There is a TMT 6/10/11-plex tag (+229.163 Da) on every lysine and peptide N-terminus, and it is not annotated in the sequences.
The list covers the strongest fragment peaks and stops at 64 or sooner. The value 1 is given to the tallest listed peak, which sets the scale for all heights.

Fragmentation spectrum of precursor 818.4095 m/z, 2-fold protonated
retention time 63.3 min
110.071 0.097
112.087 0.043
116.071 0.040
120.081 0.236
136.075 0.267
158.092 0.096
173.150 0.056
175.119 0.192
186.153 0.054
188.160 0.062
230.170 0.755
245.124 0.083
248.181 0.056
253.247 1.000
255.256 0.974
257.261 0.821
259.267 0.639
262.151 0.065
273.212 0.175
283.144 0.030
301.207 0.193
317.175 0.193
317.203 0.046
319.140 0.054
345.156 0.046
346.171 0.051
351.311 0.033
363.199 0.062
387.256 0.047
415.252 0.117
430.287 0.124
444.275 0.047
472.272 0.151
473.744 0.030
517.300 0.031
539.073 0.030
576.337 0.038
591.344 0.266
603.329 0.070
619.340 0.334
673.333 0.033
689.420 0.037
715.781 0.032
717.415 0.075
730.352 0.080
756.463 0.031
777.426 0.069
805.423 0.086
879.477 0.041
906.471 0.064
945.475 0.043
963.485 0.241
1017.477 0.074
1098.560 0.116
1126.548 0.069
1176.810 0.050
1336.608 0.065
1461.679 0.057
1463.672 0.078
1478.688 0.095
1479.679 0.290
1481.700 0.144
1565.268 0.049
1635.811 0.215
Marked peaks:
175.119	y1+ +R
262.151	y2+ +S
363.199	y3+ +T
673.333	y5+ +YF
730.352	y6+ +G
1017.477	y8+ +WT
301.207	b1+ +A
415.252	b2+ +N
472.272	b3+ +G
619.340	b4+ +F
805.423	b5+ +W
906.471	b6+ +T
963.485	b7+ +G
1126.548	b8+ +Y
158.092	y1-NH3+
245.124	y2-NH3+
346.171	y3-NH3+
945.475	b7-H2O+
273.212	a1+
387.256	a2+
444.275	a3+
591.344	a4+
777.426	a5+
1098.560	a8+
1635.811	prec+
319.140	internal NGF
345.156	internal WTG
112.087	immonium R-NH3
120.081	immonium F
136.075	immonium Y
230.170	tag ion
Hits:
- ANGFWTGYFTSR (0.99)
Mods: only the fixed ones; Neutral mass: 1634.804 Da; Residues whose order the peaks leave open: none

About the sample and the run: The sample was obtained from Lathyrus oleraceus subsp. oleraceus. Recorded for this sample: material: seed protein isolate. The protein sample was treated with trypsin for digestion. Instrument = Q Exactive.